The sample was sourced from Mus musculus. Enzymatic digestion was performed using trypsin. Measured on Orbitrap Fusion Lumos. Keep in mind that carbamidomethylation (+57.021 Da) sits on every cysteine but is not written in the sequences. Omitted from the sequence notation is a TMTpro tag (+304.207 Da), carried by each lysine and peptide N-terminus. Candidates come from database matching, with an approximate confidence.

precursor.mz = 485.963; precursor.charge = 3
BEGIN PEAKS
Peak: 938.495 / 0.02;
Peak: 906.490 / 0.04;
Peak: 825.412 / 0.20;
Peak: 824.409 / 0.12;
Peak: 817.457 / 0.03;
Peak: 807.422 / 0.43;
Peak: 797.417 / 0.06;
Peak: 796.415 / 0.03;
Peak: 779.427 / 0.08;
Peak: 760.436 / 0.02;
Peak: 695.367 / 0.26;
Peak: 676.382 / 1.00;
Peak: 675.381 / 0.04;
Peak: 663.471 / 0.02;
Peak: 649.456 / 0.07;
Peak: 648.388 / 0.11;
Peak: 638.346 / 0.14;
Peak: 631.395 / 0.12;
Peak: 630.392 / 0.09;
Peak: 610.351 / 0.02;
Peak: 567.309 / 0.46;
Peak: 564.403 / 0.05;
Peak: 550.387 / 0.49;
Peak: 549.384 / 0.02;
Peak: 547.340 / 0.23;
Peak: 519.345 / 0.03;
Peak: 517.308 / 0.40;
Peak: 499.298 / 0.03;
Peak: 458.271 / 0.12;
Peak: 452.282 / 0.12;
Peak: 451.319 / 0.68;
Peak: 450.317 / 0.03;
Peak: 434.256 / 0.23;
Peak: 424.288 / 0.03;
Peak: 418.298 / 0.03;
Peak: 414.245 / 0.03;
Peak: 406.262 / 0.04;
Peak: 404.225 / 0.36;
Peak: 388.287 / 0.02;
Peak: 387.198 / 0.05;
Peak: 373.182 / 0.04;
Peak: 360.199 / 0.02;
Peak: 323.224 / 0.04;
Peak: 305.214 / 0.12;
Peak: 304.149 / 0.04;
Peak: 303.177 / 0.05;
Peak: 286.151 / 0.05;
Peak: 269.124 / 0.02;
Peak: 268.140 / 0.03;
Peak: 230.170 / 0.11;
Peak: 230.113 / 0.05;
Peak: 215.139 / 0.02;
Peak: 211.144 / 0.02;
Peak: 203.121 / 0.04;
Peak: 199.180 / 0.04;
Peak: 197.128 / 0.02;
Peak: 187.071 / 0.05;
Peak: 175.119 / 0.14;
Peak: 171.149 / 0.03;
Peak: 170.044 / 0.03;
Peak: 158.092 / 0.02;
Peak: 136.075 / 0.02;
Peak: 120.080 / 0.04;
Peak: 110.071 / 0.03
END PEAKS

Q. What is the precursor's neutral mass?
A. Evaluating 3 × (m/z − 1.00728) gives 1454.867 Da.

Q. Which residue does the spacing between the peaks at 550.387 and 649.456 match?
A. The match is valine (V): gap 99.069, residue mass 99.068.

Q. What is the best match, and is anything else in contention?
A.
* ELEMVVK (0.98)

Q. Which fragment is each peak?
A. 305.214 intact tag, 406.262 a1, 434.256 b1, 451.319 y1, 519.345 a2, 547.340 b2, 550.387 y2, 648.388 a3, 649.456 y3, 676.382 b3, 779.427 a4, 807.422 b4, 906.490 b5

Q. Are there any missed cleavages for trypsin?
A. Count: 0.